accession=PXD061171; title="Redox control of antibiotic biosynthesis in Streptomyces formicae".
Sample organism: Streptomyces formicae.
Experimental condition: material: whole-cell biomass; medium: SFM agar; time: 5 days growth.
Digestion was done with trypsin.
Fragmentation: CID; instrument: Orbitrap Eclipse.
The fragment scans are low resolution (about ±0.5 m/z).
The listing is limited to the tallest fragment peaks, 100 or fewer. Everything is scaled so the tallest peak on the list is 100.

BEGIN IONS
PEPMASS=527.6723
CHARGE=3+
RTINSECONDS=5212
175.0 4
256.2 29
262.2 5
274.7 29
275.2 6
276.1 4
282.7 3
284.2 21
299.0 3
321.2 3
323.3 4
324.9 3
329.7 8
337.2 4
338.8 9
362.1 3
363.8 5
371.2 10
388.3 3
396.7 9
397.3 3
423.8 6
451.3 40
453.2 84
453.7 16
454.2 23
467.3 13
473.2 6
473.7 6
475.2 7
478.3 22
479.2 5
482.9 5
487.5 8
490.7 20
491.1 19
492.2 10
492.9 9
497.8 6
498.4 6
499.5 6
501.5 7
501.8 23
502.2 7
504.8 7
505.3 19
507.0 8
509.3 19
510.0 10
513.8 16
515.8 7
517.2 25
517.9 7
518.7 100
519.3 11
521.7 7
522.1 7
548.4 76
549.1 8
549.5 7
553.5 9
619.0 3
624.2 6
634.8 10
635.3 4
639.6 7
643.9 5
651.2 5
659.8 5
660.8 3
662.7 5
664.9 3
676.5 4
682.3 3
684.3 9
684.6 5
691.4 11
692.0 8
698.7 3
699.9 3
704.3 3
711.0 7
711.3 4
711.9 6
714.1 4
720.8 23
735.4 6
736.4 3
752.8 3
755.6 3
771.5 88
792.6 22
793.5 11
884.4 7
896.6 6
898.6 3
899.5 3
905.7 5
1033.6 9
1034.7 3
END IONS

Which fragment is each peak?
y1 +K(+304.21) 451.3, y2 +P 548.4, y2++ 274.7, y3 +Q 676.5, y3++ 338.8, b4 735.4, b5 +G 792.6, b5++ 396.7, b6 +L 905.7, b6++ 453.2, b7 +Q 1033.6, b2 or b7++ 517.2, b4 13C 736.4, b5 13C 793.5, b7 13C 1034.7

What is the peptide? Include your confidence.
(+304.21)-LVAFGLQPK(+304.21)
Confidence in the match: secure, 99%

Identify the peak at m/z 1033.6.
What appears at m/z 1033.6 is b7, namely the first 7 residues (LVAFGLQ), charge 1+.

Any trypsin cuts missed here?
Count: 0.

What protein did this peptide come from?
Uncharacterized protein (KY5_1144c, A0A291Q3H6), residues 37 to 45.